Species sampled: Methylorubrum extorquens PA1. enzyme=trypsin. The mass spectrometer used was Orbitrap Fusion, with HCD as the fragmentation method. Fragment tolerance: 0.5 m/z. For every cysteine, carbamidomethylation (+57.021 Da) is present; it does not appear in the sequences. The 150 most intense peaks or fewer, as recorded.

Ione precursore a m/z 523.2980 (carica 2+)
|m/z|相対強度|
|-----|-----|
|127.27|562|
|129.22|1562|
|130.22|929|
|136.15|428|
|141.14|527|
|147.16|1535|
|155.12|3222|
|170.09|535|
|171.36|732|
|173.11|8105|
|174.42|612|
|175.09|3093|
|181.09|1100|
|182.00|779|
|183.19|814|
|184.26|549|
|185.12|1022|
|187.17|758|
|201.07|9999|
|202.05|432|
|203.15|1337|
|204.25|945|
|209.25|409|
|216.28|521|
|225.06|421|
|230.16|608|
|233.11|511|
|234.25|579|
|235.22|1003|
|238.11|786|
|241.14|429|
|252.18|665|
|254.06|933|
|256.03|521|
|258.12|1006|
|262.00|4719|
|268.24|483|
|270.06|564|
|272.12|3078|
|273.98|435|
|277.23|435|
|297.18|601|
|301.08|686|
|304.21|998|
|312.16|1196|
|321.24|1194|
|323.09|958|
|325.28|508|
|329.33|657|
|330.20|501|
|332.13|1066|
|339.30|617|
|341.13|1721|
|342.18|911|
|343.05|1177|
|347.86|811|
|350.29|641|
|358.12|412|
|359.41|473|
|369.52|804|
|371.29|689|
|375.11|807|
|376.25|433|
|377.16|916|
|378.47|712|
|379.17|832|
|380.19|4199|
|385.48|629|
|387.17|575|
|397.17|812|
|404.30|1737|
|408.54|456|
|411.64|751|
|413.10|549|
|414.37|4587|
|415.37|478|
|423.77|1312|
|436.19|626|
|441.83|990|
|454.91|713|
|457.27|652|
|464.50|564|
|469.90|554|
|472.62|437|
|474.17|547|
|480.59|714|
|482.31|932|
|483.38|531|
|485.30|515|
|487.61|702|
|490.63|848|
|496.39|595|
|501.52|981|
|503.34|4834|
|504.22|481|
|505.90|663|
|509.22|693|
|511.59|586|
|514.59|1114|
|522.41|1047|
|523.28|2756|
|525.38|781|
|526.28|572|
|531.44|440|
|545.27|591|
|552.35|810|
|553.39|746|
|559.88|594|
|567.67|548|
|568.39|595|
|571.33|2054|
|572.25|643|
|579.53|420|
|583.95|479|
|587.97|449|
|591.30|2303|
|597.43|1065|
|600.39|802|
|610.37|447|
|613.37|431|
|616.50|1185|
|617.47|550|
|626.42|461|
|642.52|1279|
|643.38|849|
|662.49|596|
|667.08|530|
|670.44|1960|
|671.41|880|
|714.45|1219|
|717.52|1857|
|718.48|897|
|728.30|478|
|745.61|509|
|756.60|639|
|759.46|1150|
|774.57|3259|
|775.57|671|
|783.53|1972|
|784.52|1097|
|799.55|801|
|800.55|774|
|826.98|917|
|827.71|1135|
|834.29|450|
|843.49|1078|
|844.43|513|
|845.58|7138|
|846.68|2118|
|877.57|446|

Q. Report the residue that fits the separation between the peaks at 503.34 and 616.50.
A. With a residue mass of 113.08, leucine or isoleucine (L/I) matches the gap of 113.16.

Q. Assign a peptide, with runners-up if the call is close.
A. AEAGTIVGTVK (confident)

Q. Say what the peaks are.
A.
| m/z | ion |
|---|---|
| 201.07 | b2 |
| 173.11 | a2 |
| 845.58 | y9 |
| 503.34 | y5 |
| 774.57 | y8 |
| 272.12 | b3 |
| 846.68 | y9 M+1 |
| 717.52 | y7 |
| 404.30 | y4 |
| 147.16 | y1 |
| 616.50 | y6 |
| 514.59 | precursor-H2O^2+ |
| 254.06 | b3-H2O |
| 718.48 | y7 M+1 |
| 183.19 | b2-H2O |
| 525.38 | b6-H2O |
| 775.57 | y8 M+1 |
| 617.47 | y6 M+1 |
| 504.22 | y5 M+1 |